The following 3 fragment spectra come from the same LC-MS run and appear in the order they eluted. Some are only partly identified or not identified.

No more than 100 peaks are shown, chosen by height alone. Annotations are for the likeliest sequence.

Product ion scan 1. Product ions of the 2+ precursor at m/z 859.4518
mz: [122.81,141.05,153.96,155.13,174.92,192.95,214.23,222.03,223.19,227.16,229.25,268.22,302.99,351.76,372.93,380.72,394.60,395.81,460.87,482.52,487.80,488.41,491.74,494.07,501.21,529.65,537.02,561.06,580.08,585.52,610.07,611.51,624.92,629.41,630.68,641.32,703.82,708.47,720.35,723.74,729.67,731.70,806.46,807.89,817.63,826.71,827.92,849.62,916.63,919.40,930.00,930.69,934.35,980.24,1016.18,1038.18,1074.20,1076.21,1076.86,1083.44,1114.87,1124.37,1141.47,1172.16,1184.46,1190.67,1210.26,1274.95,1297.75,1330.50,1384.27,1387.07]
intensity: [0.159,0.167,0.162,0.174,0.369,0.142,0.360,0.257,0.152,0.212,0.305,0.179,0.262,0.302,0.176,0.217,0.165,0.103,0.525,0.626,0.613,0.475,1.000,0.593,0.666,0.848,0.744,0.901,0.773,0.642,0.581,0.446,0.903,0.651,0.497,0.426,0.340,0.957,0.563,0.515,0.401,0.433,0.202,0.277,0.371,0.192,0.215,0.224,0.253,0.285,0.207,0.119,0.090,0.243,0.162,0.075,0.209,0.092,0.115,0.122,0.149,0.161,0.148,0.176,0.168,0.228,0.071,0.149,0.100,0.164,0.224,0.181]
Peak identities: nothing assigned
First choice: none found

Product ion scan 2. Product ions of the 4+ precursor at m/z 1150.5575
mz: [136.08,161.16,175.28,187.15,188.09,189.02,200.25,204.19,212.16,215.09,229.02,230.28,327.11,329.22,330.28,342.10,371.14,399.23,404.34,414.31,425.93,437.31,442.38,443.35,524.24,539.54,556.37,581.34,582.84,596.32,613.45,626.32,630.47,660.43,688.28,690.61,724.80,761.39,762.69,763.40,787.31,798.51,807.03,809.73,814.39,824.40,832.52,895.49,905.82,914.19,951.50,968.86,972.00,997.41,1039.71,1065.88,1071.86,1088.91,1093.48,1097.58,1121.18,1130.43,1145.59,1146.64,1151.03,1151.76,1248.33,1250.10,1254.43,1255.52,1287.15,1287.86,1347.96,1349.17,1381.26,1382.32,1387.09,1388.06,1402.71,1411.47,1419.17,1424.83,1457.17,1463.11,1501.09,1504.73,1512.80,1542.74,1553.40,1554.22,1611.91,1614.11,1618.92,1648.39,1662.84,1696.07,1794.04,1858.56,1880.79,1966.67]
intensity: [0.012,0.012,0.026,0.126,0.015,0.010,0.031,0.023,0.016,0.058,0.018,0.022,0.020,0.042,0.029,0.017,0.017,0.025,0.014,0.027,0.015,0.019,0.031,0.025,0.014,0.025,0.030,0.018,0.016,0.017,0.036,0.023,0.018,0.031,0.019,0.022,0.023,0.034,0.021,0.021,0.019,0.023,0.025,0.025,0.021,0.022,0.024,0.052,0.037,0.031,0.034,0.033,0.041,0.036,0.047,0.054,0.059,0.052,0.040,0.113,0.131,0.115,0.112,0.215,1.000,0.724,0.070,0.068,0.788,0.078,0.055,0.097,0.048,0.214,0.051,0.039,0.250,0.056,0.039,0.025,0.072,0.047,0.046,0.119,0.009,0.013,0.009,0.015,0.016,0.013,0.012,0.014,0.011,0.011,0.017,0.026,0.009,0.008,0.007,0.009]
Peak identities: nothing assigned
First choice: not identified

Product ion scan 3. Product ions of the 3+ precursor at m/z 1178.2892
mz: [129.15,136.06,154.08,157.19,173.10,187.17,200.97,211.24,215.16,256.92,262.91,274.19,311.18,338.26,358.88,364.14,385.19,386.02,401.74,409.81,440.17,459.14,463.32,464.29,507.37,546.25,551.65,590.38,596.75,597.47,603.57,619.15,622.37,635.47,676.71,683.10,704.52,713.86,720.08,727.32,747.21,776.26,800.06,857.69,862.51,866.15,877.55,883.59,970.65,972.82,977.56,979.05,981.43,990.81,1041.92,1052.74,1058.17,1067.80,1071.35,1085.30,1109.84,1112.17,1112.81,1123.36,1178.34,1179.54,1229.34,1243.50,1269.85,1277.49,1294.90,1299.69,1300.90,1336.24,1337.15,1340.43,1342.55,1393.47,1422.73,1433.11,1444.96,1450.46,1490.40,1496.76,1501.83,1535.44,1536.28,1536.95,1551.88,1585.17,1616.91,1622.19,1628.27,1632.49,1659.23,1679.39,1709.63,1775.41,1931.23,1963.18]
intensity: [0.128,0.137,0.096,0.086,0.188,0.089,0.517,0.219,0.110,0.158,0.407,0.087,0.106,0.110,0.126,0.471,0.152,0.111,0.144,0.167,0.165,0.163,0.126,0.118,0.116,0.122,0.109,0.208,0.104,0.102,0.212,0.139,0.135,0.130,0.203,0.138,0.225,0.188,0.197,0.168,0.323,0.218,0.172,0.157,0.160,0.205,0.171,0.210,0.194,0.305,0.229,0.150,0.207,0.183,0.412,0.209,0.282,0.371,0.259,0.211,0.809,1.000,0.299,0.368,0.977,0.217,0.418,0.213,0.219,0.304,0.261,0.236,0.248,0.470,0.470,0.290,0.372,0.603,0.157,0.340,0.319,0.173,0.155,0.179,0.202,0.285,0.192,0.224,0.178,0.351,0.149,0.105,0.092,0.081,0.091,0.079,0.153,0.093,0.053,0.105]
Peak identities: nothing assigned
First choice: not identified

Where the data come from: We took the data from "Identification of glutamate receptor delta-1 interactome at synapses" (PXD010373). The sample was sourced from Mus musculus. Conditions of this sample: strain: Swiss; material: brain synaptic membrane fraction; time: postnatal day 15; extract: immunoprecipitation, on-bead tryptic digest. The protease used was trypsin. Note that the data were acquired on Orbitrap Fusion Lumos with HCD fragmentation. MS2 resolution: low (0.5 m/z tolerance).